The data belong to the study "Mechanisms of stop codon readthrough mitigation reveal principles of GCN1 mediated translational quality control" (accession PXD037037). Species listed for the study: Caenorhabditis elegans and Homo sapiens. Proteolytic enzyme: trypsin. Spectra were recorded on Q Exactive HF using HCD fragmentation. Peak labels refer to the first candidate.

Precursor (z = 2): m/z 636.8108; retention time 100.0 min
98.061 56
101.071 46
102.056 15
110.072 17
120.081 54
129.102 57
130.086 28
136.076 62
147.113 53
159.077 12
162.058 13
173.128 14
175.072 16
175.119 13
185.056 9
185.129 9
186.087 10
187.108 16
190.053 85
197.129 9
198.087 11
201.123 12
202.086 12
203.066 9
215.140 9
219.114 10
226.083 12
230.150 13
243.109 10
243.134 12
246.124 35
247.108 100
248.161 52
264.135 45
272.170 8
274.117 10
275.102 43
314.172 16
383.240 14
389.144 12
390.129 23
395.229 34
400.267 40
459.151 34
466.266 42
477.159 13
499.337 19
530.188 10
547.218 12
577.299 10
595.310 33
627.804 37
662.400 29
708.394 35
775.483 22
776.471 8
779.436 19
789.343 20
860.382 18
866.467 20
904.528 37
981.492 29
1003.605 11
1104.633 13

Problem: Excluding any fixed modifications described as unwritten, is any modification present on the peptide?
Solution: Modifications to report: none.

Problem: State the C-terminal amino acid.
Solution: It is lysine (K).

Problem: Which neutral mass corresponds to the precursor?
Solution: (m/z − 1.00728) × 2 = 1271.607 Da.

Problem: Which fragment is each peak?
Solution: a1 at 101.07, Imm-E at 102.06, Imm-F at 120.08, y1-H2O at 129.10, y1-NH3 at 130.09, Imm-Y at 136.08, y1 at 147.11, int SA at 159.08, int DS-CO at 175.07, int DS-H2O at 185.06, int AL at 185.13, int DS at 203.07, int LE-CO at 215.14, int AF at 219.11, y2-H2O at 230.15, int LE at 243.13, y2 at 248.16, a2 at 264.14, b2-H2O at 274.12, b2-NH3 at 275.10, int ALE at 314.17, b3-H2O at 389.14, b3-NH3 at 390.13, y3 at 395.23, y4 at 466.27, b4-NH3 at 477.16, b5-H2O at 547.22, y5-H2O at 577.30, y5 at 595.31, precursor-H2O^2 at 627.80, y6 at 708.39, y7 at 779.44, b7-H2O at 789.34, b8-H2O at 860.38, y8 at 866.47, y9 at 981.49

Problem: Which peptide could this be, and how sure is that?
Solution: QYDSALEAFTK
How sure: secure

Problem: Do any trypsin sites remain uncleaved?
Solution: It has none.

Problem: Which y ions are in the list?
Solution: y1, y2, y3, y4, y5, y6, y7, y8 and y9.

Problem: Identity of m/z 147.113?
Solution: Assignment for m/z 147.113: y1, i.e. the last residue (K), charge 1+.